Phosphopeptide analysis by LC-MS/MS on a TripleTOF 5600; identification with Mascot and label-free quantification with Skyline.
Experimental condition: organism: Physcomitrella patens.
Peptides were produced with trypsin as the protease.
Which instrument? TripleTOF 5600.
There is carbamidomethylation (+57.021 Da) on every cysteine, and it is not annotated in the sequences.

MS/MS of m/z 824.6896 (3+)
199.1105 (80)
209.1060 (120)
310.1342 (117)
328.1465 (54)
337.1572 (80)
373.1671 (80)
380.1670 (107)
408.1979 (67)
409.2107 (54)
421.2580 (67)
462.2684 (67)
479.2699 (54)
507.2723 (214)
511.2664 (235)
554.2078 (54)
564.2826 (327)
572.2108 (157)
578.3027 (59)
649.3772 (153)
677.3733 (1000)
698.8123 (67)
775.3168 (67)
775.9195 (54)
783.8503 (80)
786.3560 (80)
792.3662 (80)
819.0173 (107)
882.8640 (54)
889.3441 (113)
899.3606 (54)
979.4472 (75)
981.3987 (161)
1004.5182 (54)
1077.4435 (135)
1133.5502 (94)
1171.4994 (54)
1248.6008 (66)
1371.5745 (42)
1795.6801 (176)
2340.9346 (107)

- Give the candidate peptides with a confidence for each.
  AHGAAVGLPTEEDM[+15.9949]GNS[+79.9663]EVGHNAL (almost certain)

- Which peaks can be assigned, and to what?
  677.37: b8, 564.28: b7, 511.27: y5, 507.27: b6, 1795.68: y16, 981.40: b19²⁺, 649.38: a8, 1077.44: y10, 209.11: b2, 889.34: y8-NH3, 380.17: int GHNA, 819.02: precursor-NH3³⁺, 2340.93: b23, 1133.55: b12, 337.16: b4, 783.85: b16²⁺, 979.45: y10-H3PO4, 408.20: b5, 1248.60: b13, 882.86: b18-H3PO4²⁺, 479.27: a6, 1004.52: b11

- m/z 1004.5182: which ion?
  m/z 1004.5182 is identified as b11, representing the first 11 residues (AHGAAVGLPTE), charge 1+.

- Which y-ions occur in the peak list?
  y5, y10 and y16.